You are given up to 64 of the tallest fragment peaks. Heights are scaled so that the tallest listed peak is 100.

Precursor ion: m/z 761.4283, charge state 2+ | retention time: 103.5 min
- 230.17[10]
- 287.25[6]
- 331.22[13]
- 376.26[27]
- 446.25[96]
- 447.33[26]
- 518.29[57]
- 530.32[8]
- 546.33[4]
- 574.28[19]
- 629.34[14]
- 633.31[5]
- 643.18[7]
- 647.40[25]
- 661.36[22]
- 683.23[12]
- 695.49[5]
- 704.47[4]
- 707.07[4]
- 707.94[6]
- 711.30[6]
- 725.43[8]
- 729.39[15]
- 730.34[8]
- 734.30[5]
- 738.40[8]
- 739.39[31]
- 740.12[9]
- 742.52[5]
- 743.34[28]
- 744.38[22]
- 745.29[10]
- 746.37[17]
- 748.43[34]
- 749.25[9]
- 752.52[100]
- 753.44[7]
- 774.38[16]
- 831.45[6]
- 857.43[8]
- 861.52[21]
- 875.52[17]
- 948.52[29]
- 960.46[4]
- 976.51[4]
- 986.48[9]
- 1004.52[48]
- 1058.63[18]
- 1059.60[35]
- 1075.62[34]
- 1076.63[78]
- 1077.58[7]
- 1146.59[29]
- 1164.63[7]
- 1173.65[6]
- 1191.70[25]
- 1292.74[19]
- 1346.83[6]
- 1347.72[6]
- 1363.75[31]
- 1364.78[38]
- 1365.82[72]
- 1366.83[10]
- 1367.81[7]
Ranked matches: {"[TMT6plex]-TDQSLTEAAK[TMT6plex]": 0.99}
Chemical formula: C59[13C]8H114N14[15N]2O23; Error: -2.1 ppm; Share of listed intensity explained: 65%; Cleavages seen: 9 of 9; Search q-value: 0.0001; From protein: Guanylate-binding protein 2 (Gbp2, Q63663); Location: 476-485; Organism: Rattus norvegicus; Neutral mass: 1520.842 Da
Peaks accounted for: 331.22 (b1); 376.26 (y1); 446.25 (b2); 447.33 (y2); 518.29 (y3); 546.33 (a3); 574.28 (b3); 629.34 (y4-H2O); 633.31 (a4); 647.40 (y4); 661.36 (b4); 748.43 (y5); 749.25 (y5 M+1); 752.52 (p-H2O 2+); 774.38 (b5); 857.43 (b6-H2O); 861.52 (y6); 875.52 (b6); 948.52 (y7); 976.51 (a7); 986.48 (b7-H2O); 1004.52 (b7); 1058.63 (y8-H2O); 1059.60 (y8-NH3); 1075.62 (b8); 1076.63 (y8); 1077.58 (y8 M+1); 1146.59 (b9); 1173.65 (y9-H2O); 1191.70 (y9)

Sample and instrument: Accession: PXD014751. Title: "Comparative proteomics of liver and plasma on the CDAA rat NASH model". The sample comes from Rattus norvegicus. The sample: strain: Han Wistar (RjHan:WI); time: 12 weeks on diet; diet: CDAA and CSAA animals mixed in one TMT plex. Proteolysis was carried out with trypsin. Precursors were fragmented using CID; instrument: Orbitrap Fusion Lumos. MS2 resolution: low (0.5 m/z tolerance).